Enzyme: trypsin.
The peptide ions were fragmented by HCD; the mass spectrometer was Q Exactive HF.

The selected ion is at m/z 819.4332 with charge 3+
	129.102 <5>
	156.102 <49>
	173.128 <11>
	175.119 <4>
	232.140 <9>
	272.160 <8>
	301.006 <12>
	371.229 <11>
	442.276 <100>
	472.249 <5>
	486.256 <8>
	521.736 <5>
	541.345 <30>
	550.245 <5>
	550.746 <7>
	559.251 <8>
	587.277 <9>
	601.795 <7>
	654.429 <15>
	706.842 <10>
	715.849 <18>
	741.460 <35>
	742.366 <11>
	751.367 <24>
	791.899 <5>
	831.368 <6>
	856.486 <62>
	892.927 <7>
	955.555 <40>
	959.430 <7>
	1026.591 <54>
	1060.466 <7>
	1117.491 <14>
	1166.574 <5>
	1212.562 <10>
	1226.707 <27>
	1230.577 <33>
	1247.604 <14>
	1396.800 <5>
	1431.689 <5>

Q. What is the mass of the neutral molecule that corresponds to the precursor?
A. The expression (m/z − 1.00728) × 3 evaluates to 2455.278 Da.

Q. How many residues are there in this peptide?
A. 22 residues in total.

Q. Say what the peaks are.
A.
y1	175.119
y2	232.140
internal K[Lactyl]A	272.160
internal GIK[Lactyl]	371.229
y4	442.276
b4	472.249
internal K[Lactyl]AVD	486.256
b9-18^2	521.736
y5	541.345
b10-18^2	550.245
b10^2	559.251
b5	587.277
y6	654.429
b12-18^2	706.842
b12^2	715.849
y7	741.460
b13-18^2	742.366
b13^2	751.367
b14-18^2	791.899
b7	831.368
y8	856.486
b16-18^2	892.927
y9	955.555
b8	959.430
y10	1026.591
b9	1060.466
b10	1117.491
b11-64	1166.574
b11-18	1212.562
y11	1226.707
b11	1230.577
y13	1396.800

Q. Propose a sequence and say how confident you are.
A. {"ESVRDPM[Oxidation]QTGIK[Lactyl]AVDSLVPIGR": 0.90}

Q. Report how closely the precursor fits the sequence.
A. The error is +1.5 ppm relative to the theoretical m/z of 819.4320.